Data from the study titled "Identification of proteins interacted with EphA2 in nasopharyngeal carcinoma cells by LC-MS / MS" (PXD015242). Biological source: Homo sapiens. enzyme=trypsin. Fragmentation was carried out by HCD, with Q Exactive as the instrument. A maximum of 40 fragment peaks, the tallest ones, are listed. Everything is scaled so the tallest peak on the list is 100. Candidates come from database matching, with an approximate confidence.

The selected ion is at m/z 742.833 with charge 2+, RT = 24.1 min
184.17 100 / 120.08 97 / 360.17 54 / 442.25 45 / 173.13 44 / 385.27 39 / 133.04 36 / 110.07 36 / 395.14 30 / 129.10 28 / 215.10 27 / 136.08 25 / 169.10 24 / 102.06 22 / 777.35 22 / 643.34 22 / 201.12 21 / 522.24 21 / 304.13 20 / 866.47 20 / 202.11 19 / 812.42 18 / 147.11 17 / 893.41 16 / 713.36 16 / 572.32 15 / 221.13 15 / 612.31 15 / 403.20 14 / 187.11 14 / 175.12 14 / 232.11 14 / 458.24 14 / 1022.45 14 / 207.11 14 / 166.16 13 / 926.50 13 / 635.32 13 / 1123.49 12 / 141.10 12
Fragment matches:
147.11,y1 +K
522.24,y4 +NNM[Oxidation]
635.32,y5 +I
893.41,y7 +EE
1022.45,y8 +E
1123.49,y9 +T
215.10,b2 +VD
129.10,y1-H2O
458.24,y4-CH4SO
187.11,a2
102.06,immonium E
120.08,immonium F
Putative IDs:
1. VDFTEEEINNM[Oxidation]K	confident
PTMs: oxidation on M11; Elemental formula: C62H97N15O25S; Explained intensity: 29%; Backbone bonds with an ion: 7 of 11; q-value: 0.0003; Protein's organism: Homo sapiens; Observed mass: 1483.651 Da